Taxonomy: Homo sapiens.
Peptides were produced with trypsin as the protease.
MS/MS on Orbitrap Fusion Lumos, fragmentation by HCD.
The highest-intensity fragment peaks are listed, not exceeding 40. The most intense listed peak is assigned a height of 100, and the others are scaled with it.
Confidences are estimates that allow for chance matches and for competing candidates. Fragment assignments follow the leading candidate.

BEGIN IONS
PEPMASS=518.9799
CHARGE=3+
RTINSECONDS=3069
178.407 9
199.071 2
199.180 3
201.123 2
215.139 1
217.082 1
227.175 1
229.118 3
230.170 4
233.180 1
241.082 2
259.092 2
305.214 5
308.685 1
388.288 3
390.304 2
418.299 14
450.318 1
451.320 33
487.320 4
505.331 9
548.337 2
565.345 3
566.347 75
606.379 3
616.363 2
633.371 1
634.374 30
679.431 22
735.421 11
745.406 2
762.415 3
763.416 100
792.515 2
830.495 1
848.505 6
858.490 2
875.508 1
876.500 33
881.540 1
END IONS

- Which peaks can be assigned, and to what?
  451.320 y1 | 566.347 y2 | 679.431 y3 | 792.515 y4 | 418.299 b1 | 505.331 b2 | 634.374 b3 | 763.416 b4 | 876.500 b5 | 548.337 y2-H2O | 487.320 b2-H2O | 616.363 b3-H2O | 745.406 b4-H2O | 858.490 b5-H2O | 390.304 a1 | 606.379 a3 | 735.421 a4 | 848.505 a5 | 199.071 int. SE-H2O | 199.180 int. LL-CO | 201.123 int. LD-CO | 217.082 int. SE | 227.175 int. LL | 229.118 int. LD | 241.082 int. EE-H2O | 259.092 int. EE | 305.214 cleaved tag

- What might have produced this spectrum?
  (tmtpro)-LSEELLDK(tmtpro) 99%

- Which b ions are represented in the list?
  b1, b2, b3, b4 and b5.

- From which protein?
  Cytochrome P450 20A1 (CYP20A1, Q6UW02), residues 145 to 152.